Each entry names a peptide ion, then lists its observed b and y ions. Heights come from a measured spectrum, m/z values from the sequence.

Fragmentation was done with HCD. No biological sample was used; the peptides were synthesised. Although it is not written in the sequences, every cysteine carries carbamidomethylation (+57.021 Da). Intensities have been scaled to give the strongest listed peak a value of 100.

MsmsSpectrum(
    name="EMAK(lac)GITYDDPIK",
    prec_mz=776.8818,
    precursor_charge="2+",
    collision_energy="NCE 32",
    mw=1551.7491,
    mz_array=np.array([147.113,260.197,261.090,357.250,472.277,532.244,587.304,702.349,750.367,803.397,851.415,964.499,1021.520,1081.487,1196.514,1221.636,1292.673,1293.567]),
    intensity_array=np.array([97,85,21,86,26,7,14,15,62,2,84,21,100,5,19,22,11,2]),
    annotation=["y1","y2","b2","y3","y4","b4","y5","b6","y6","b7","y7","y8","y9","b9","b10","y10","y11","b11"]
)

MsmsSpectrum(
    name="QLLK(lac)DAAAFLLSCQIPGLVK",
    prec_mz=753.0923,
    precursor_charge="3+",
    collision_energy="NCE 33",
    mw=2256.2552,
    mz_array=np.array([147.113,242.150,246.181,355.234,359.265,406.729,416.287,442.248,513.340,515.782,572.324,626.424,670.377,741.414,754.482,812.451,883.488,1030.557,1143.641]),
    intensity_array=np.array([10,7,11,4,2,5,4,4,100,5,4,9,3,8,11,11,34,22,7]),
    annotation=["y1","b2","y2","b3","y3","b7 2+","y4","b8 2+","y5","b9 2+","b10 2+","y6","b5","b6","y7","b7","b8","b9","b10"]
)

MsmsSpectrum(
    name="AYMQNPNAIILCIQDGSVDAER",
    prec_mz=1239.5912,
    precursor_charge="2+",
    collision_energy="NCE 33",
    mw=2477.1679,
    mz_array=np.array([175.119,235.108,304.162,366.148,375.199,490.226,608.250,676.326,733.348,848.374,890.383,976.433,1089.517,1204.073,1249.548,1362.632,1475.716,1588.800,1659.837,1773.880,1870.933]),
    intensity_array=np.array([44,28,8,12,61,23,12,8,100,22,13,29,27,7,61,77,72,34,11,9,32]),
    annotation=["y1","b2","y2","b3","y3","y4","b5","y6","y7","y8","b8","y9","y10","y21 2+","y11","y12","y13","y14","y15","y16","y17"]
)

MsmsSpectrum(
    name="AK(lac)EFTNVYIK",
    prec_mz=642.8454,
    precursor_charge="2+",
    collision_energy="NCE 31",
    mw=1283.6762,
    mz_array=np.array([147.113,260.197,272.160,369.213,401.203,423.260,431.719,442.747,507.269,513.251,522.329,548.271,607.327,636.372,649.319,737.419,763.362,862.430,884.488,1013.530,1138.578]),
    intensity_array=np.array([39,20,100,1,35,41,1,1,1,1,9,2,13,15,1,28,2,3,47,88,1]),
    annotation=["y1","y2","b2","y6 2+","b3","y3","b7 2+","y7 2+","y8 2+","b8 2+","y4","b4","y9 2+","y5","b5","y6","b6","b7","y7","y8","b9"]
)

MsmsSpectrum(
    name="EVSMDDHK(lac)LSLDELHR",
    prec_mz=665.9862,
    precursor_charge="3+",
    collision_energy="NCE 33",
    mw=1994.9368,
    mz_array=np.array([156.593,175.119,213.135,229.118,312.178,316.150,335.169,391.711,425.262,435.227,554.305,591.828,660.357,669.331,717.870,775.384,782.416,814.304,840.904,869.448,884.420,933.954,982.532,1014.420,1127.504,1182.648,1214.536,1319.707]),
    intensity_array=np.array([2,51,3,19,22,6,12,4,26,4,46,2,24,65,13,31,36,5,18,92,100,3,65,2,29,35,6,3]),
    annotation=["y2 2+","y1","y3 2+","b2","y2","b3","y5 2+","y6 2+","y3","y7 2+","y4","y9 2+","y10 2+","y5","y11 2+","y12 2+","y6","b7","y13 2+","y7","y14 2+","y15 2+","y8","b8","b9","y9","b10","y10"]
)

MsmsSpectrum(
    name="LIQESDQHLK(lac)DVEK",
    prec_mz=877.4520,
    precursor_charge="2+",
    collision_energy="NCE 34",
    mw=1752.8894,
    mz_array=np.array([147.113,227.175,276.155,355.234,375.224,484.277,490.251,635.817,690.367,764.368,804.399,820.910,940.510,951.453,1064.537,1068.568,1183.595,1270.627,1379.680,1399.670,1527.729]),
    intensity_array=np.array([69,60,88,64,78,15,68,18,75,38,18,24,54,35,19,33,24,100,47,100,31]),
    annotation=["y1","b2","y2","b3","y3","b4","y4","y10 2+","y5","y12 2+","b13 2+","y13 2+","y7","b8","b9","y8","y9","y10","b11","y11","y12"]
)

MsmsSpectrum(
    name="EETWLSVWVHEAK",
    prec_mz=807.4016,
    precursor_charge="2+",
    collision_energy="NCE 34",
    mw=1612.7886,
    mz_array=np.array([147.113,218.150,259.092,347.193,360.140,484.251,546.219,583.320,769.399,868.468,955.500,1068.584,1254.663,1355.711]),
    intensity_array=np.array([35,18,39,15,37,90,6,27,48,27,100,64,22,9]),
    annotation=["y1","y2","b2","y3","b3","y4","b4","y5","y6","y7","y8","y9","y10","y11"]
)

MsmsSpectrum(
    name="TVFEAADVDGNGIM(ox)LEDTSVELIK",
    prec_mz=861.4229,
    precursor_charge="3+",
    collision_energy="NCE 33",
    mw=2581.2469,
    mz_array=np.array([147.113,201.123,260.197,348.192,477.234,548.271]),
    intensity_array=np.array([100,97,26,62,33,42]),
    annotation=["y1","b2","y2","b3","b4","b5"]
)

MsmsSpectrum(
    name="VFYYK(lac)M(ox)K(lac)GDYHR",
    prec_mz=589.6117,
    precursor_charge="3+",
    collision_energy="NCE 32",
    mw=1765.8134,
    mz_array=np.array([156.593,175.119,238.124,247.144,295.638,312.178,410.207,424.206,475.241,497.724,573.271,597.782,647.290,679.314,760.846,773.387,834.380,847.406,994.441,1177.560,1194.557,1292.587,1357.620]),
    intensity_array=np.array([5,98,4,79,2,45,10,13,41,14,25,46,100,65,49,5,23,57,57,3,18,1,1]),
    annotation=["y2 2+","y1","y3 2+","b2","y4 2+","y2","b3","y6 2+","y3","y7 2+","b4","y8 2+","y5","y9 2+","y10 2+","b5","y11 2+","y6","y7","b8","y8","b9","y9"]
)